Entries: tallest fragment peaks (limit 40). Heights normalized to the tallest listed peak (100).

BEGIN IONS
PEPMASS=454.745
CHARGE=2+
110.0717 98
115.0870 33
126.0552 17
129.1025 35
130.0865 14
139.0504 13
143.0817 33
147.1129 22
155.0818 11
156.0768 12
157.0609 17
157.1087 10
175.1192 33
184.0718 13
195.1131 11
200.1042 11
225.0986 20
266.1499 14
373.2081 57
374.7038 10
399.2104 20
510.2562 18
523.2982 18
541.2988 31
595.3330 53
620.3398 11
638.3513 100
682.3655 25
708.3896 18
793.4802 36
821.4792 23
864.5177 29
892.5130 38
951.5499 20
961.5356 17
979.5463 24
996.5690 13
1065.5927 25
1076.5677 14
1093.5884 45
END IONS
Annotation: 147.1129 [y1 +K], 373.2081 [y3 +PE], 541.2988 [y5 +PA], 638.3513 [y6 +P], 143.0817 [b2 +AA], 129.1025 [y1-H2O], 130.0865 [y1-NH3], 620.3398 [y6-H2O], 374.7038 [y7-H2O^2], 115.0870 [a2], 266.1499 [int PPA]
Assignment: AAQPPAPEK, 99%
Modified residues: none | Molecular formula: C40H65N11O13 | Calculated monoisotopic mass: 907.4763 Da | Intensity explained: 34% | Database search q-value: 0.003 | Protein: NADH-ubiquinone oxidoreductase 75 kDa subunit, mitochondrial (LOC118271651, A0A9R0D7M0) | Measured neutral mass: 907.475 Da | Cleavage: one end was not made by the enzyme | Residues whose order the peaks leave open: P5-A6, P7-E8

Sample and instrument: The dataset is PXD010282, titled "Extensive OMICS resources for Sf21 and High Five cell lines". Species in the dataset: Spodoptera frugiperda and Trichoplusia ni. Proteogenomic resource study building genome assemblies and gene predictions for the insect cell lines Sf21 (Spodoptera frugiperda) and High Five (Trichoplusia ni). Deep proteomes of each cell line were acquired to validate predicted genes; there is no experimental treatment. Sample details: strain: Sf21; material: cells; extract: tryptic peptides, high pH reversed-phase prefractionated; method: MaxQuant Andromeda peak list, HCD FTMS. The digestion used trypsin. Fragment m/z values are singly charged equivalents where a charge could be assigned, and as recorded otherwise.